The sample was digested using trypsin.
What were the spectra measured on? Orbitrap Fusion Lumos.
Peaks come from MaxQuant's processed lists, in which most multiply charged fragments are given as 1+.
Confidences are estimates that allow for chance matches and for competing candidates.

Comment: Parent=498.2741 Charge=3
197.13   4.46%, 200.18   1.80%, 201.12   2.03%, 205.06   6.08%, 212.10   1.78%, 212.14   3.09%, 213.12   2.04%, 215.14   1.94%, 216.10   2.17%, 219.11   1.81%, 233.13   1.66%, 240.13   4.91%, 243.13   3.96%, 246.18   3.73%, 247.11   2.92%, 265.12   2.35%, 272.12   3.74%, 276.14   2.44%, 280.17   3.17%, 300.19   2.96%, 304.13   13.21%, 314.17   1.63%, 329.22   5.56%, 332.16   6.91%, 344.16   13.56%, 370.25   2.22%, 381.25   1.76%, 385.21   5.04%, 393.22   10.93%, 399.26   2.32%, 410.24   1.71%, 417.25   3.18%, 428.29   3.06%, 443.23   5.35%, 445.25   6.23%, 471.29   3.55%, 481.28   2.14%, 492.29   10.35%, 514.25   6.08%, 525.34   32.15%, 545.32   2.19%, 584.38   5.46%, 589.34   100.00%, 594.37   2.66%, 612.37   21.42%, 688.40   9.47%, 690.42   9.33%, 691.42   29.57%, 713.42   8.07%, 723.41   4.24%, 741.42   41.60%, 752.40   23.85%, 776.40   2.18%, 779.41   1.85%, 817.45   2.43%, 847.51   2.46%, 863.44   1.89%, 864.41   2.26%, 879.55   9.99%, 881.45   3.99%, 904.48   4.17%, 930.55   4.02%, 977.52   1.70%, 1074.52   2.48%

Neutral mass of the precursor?
The expression (m/z − 1.00728) × 3 evaluates to 1491.800 Da.

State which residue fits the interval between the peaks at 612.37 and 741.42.
The observed gap, 129.05, agrees with the residue mass of glutamate (E), 129.04.

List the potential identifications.
KVAAELEYPVM(ox)VK - secure, 99%

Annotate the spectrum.
197.13 -> internal PV, 200.18 -> a2, 215.14 -> internal EL-CO, 219.11 -> internal VM(ox)-CO, 243.13 -> internal EL, 246.18 -> y2, 247.11 -> internal VM(ox), 272.12 -> internal AAE, 314.17 -> internal AEL, 329.22 -> y3-CH4SO, 344.16 -> internal PVM(ox), 370.25 -> b4, 385.21 -> internal AAEL, 393.22 -> y3, 428.29 -> y4-CH4SO, 443.23 -> internal PVM(ox)V, 481.28 -> b5-H2O, 492.29 -> y4, 525.34 -> y5-CH4SO, 584.38 -> a6, 589.34 -> y5, 594.37 -> b6-H2O, 612.37 -> b6, 688.40 -> y6-CH4SO, 713.42 -> a7, 723.41 -> b7-H2O, 741.42 -> b7, 752.40 -> y6, 817.45 -> y7-CH4SO, 863.44 -> y7-H2O, 881.45 -> y7, 904.48 -> b8